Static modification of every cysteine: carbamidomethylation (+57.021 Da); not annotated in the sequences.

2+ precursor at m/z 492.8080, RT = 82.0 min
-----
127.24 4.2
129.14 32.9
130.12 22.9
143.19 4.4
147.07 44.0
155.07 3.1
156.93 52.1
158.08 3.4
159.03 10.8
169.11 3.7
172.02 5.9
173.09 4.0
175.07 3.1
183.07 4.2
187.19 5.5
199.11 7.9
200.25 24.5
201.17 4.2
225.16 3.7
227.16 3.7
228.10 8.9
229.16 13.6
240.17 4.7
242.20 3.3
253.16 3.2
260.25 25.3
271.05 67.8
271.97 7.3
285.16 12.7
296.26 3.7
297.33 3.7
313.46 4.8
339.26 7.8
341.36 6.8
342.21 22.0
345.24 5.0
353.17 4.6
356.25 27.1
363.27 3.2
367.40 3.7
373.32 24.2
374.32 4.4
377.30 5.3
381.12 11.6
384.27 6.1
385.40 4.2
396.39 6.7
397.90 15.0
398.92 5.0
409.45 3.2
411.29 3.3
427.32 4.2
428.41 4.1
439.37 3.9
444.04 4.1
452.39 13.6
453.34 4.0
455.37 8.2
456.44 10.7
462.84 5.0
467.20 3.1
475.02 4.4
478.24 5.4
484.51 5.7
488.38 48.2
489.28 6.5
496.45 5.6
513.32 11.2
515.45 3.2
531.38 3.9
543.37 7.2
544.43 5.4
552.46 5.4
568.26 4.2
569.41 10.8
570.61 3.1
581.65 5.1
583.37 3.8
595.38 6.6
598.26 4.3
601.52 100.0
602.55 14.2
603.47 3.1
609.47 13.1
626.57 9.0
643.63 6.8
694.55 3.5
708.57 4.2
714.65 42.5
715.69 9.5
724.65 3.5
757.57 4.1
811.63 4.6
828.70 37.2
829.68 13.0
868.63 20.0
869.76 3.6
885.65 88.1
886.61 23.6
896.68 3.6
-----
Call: VGNLLDLIK
Probability: 99%
Modifications: none | Molecular formula: C45H81N11O13 | Theoretical neutral mass: 983.6015 Da | Intensity explained: 59% | Bonds covered: 8 of 8 | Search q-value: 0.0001 | Measured neutral mass: 983.601 Da
Peak assignments:
mz,ion
147.07,y1
260.25,y2
373.32,y3
488.38,y4
601.52,y5
714.65,y6
828.70,y7
885.65,y8
156.93,b2
271.05,b3
384.27,b4
868.63,y8-NH3
253.16,b3-H2O
595.38,b6-NH3
129.14,a2
356.25,y3-NH3 or a4
374.32,y3 M+1
489.28,y4 M+1
602.55,y5 M+1
715.69,y6 M+1
829.68,y7 M+1
869.76,y8-NH3 M+1
886.61,y8 M+1

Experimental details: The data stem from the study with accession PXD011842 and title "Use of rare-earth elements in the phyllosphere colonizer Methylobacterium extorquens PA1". In terms of species, the sample is from Methylorubrum extorquens PA1. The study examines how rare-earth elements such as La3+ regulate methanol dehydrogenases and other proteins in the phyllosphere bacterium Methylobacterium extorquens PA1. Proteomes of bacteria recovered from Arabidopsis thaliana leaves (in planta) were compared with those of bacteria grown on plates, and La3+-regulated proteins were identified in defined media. Experimental condition: strain: PA1; material: bacterial cells. Proteolysis was carried out with trypsin. The instrument in this experiment was Orbitrap Fusion; ions were fragmented by HCD. Fragment m/z values are accurate only to about 0.5.